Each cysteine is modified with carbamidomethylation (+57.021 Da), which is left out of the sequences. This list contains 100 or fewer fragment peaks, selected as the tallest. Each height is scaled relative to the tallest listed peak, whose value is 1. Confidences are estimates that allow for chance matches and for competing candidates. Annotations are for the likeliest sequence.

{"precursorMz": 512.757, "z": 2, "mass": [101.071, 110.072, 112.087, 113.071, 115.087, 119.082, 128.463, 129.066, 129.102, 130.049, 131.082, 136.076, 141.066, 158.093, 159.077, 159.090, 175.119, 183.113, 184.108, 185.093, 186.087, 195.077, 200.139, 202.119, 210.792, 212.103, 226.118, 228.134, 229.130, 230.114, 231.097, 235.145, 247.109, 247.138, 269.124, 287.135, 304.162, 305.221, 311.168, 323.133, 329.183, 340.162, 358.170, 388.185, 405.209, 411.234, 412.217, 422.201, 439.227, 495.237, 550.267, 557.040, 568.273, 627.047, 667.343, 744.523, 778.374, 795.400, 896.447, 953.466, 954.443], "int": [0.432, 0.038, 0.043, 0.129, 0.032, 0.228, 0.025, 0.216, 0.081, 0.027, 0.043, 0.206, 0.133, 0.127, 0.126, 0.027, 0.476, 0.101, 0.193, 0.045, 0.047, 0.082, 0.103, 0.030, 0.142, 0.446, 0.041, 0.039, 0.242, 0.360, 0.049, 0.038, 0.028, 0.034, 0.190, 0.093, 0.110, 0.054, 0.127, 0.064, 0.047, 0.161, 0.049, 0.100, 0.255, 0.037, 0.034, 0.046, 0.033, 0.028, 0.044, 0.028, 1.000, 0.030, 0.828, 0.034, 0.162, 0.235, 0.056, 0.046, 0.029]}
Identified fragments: 101.071: a2, 112.087: immonium R-NH3, 129.066: b2, 131.082: internal GT-CO, 136.076: immonium Y, 141.066: internal GT-H2O, 158.093: y1-NH3, 159.077: internal GT, 175.119: y1, 200.139: internal QV-CO, 202.119: a3, 212.103: b3-H2O, 228.134: internal QV, 230.114: b3, 231.097: internal TE, 287.135: y2-NH3, 304.162: y2, 329.183: internal TQV, 340.162: b4-H2O, 358.170: b4, 388.185: y3-NH3, 405.209: y3, 439.227: b5-H2O, 550.267: y4-H2O, 568.273: y4, 667.343: y5, 778.374: y6-NH3, 795.400: y6, 896.447: y7, 953.466: y8
Candidates:
#1 AGTQVYTER - confident
Modifications: none
Formula: C43H69N13O16
Intensity explained: 73%
Protein: Hypothetical membrane associated protein (H16_A2590, Q0K8J8)
Residues: 122-130
Protein's organism: Cupriavidus necator
Neutral mass: 1023.499 Da
Stretches of unproven order: none

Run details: The sample was prepared from Cupriavidus necator H16. Experimental condition: strain: Re2058/pCB113 (derived from H16); material: promoter pull-down eluate from crude protein extract; medium: mineral salts medium with canola oil and urea; treatment: promoter DNA pull-down. Digestion protease: trypsin. Run on Q Exactive HF. Charge deconvolution was applied to those fragments whose charge was readable.